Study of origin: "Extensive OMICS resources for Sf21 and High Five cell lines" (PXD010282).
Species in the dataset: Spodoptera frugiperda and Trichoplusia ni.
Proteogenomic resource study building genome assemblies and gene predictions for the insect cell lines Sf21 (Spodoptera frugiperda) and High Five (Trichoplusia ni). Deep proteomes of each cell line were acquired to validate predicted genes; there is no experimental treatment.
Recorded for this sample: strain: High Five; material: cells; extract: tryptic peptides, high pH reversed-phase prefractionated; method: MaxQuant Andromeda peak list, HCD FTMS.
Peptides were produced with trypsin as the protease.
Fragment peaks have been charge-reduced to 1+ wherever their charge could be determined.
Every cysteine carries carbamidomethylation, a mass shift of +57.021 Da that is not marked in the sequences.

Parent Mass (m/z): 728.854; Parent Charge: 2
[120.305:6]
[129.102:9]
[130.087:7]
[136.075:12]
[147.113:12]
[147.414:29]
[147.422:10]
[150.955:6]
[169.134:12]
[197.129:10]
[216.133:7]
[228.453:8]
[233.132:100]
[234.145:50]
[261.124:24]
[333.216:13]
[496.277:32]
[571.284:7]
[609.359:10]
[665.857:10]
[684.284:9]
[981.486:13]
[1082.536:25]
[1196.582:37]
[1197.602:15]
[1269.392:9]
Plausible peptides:
#1 M[Oxidation]LNTNEELYVSK: firm, 99%
Molecular formula: C62H101N15O23S
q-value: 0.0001
Taxon: Trichoplusia ni
Interpreted peaks:
147.113,y1 +K
234.145,y2 +S
333.216,y3 +V
496.277,y4 +Y
609.359,y5 +L
981.486,y8 +NEE
1082.536,y9 +T
1196.582,y10 +N
261.124,b2 +M[Oxidation]L
129.102,y1-H2O
130.087,y1-NH3
216.133,y2-H2O
197.129,b2-CH4SO
233.132,a2
136.075,imm(Y)